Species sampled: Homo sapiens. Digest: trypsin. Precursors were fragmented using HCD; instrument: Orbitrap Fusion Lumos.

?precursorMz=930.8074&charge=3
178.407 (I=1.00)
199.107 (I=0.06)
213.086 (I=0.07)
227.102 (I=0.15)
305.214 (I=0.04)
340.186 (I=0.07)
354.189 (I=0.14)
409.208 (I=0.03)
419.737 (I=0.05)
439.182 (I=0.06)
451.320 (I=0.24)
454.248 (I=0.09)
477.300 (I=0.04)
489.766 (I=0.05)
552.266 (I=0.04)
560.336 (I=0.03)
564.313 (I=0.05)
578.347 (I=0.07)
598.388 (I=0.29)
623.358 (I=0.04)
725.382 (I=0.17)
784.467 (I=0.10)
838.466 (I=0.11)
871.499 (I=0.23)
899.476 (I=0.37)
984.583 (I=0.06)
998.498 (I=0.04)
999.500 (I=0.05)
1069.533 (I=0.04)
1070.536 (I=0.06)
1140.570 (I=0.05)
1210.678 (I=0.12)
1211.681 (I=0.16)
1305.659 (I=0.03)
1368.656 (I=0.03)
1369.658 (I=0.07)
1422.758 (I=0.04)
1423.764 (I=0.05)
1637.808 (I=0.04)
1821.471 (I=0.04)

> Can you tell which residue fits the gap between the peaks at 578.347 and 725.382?
A gap of 147.035 fits methionine (M) with oxidation, residue mass 147.035.

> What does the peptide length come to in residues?
Number of residues: 20.

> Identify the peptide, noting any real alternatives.
[TMTpro]-TATM[Oxidation]LC[Carbamidomethyl]AAGGNPDPEISWFK[TMTpro] (prob. 99%)

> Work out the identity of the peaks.
y1	451.320
y2	598.388
y3	784.467
y4	871.499
y5	984.583
y7	1210.678
y9	1422.758
b2	477.300
b3	578.347
b4	725.382
b5	838.466
b6	998.498
b7	1069.533
b8	1140.570
b11	1368.656
b3-H2O	560.336
PEI internal	340.186
PDPE internal	439.182
PDPEI internal	552.266
whole tag	305.214
b7 M+1	1070.536
y7 M+1	1211.681
y9 M+1	1423.764

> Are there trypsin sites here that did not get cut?
None present.

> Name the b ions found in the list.
b2, b3, b4, b5, b6, b7, b8 and b11.

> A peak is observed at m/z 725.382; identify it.
The peak at m/z 725.382 belongs to b4, i.e. the first 4 residues (TATM), charge 1+.

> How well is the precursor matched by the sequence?
Calc. m/z 930.8077, error -0.4 ppm.